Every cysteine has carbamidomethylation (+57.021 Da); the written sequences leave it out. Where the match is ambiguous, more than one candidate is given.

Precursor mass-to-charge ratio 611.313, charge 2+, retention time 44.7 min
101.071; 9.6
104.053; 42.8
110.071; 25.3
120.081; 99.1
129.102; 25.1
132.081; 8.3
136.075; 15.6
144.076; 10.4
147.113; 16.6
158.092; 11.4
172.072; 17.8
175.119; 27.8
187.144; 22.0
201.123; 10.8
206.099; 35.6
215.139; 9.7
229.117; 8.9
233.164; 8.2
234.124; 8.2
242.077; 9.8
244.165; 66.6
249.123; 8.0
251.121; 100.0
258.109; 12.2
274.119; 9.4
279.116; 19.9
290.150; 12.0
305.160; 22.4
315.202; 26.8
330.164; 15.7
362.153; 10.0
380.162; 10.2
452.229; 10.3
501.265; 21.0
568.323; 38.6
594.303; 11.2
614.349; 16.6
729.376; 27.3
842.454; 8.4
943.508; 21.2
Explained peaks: 147.113: y1, 244.165: y2, 315.202: y3, 501.265: y5, 614.349: y6, 729.376: y7, 842.454: y8, 943.508: y9, 279.116: b2, 380.162: b3, 129.102: y1-H2O, 362.153: b3-H2O, 251.121: a2, 187.144: int. TI-CO, 201.123: int. ID-CO, 215.139: int. TI, 229.117: int. ID, 249.123: int. FT, 258.109: int. GEA, 330.164: int. TID, 104.053: M immonium, 120.081: F immonium
Peptide: MFTIDIGEAPK, probability 0.99
Elemental formula: C55H88N12O17S
Monoisotopic mass: 1220.6111 Da
Cleavages seen: 8 of 10
Protein: Transmembrane emp24 domain-containing protein 2 (TMED2, Q15363)
Protein positions: 107-117
Measured neutral mass: 1220.611 Da
Residues the ladder does not order: M1-F2, G7-E8

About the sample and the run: The sample was obtained from Homo sapiens. The experiment used HCD for fragmentation.